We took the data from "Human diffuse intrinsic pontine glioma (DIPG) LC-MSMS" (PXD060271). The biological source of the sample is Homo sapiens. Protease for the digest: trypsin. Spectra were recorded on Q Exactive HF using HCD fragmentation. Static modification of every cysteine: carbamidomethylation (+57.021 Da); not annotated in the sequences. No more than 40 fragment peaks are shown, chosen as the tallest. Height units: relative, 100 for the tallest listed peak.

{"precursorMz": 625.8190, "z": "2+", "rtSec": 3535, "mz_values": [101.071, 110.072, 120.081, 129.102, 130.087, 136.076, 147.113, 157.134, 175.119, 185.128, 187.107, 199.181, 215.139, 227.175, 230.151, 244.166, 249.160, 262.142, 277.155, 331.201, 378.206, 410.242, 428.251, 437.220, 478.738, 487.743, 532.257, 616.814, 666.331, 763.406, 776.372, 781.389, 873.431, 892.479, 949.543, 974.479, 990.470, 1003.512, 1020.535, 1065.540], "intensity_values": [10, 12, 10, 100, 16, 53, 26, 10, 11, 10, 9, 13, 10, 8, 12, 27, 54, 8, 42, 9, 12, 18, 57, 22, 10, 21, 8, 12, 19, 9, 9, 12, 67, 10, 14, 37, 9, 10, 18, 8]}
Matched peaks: Q immonium at 101.071 | y1-H2O at 129.102 | y1-NH3 at 130.087 | Y immonium at 136.076 | y1 at 147.113 | LT internal at 215.139 | a2 at 249.160 | y2 at 262.142 | b2 at 277.155 | b3 at 378.206 | y7++ at 437.220 | y8-H2O++ at 478.738 | y8++ at 487.743 | precursor-H2O++ at 616.814 | y6 at 776.372 | y7 at 873.431 | y8 at 974.479
Proposed sequence: YLTPEQEKDK
Probability: 99%
Competing matches: -
Modifications: none; Calculated mass: 1249.6190 Da; Precursor mass error: +3.5 ppm; Explained intensity: 61%; Bonds covered: 5 of 9; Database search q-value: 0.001; Protein: Eukaryotic peptide chain release factor subunit 1 (ETF1, P62495); Location: 345-354; Precursor neutral mass: 1249.623 Da; Specificity: one end was not made by the enzyme; Residues whose order the peaks leave open: Y1-L2, E5-K8